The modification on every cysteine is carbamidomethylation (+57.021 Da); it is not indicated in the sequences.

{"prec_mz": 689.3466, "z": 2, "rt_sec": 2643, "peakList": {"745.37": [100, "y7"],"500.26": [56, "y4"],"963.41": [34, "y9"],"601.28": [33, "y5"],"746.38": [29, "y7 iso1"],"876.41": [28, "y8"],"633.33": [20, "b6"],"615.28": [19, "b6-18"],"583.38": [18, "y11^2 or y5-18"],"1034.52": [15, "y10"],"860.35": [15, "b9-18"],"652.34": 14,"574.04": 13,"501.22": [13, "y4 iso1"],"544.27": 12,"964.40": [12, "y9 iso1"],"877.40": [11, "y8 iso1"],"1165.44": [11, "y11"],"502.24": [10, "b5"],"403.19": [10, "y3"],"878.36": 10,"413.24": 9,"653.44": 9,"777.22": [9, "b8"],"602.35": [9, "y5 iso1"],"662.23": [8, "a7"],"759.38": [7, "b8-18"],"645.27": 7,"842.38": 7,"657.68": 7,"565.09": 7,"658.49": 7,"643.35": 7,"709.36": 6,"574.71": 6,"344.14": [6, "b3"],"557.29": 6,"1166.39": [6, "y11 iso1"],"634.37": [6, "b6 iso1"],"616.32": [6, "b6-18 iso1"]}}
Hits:
* LVMASMGSTPVER (0.99)
Mass error: -0.4 ppm | Intensity explained: 79% | Cleavages seen: 8 of 12 | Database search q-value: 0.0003 | Protein match: SAC3/GANP/THP3 conserved domain-containing protein (TCDM_01650, V5B8T1) | Protein positions: 495-507 | Species: Trypanosoma cruzi | Neutral mass: 1376.679 Da | Stretches of unproven order: L1-V2, G7-S8, V11-R13

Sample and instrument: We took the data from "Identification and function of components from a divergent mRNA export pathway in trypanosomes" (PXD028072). The sample analysed here came from Trypanosoma cruzi Dm28c. Sample details: strain: Dm28c; treatment: pull-down bait TcSub2. The digest was prepared with trypsin. Mass spectrometer used: LTQ Orbitrap XL ETD. Fragments were measured at unit resolution, so match them within 0.5 m/z.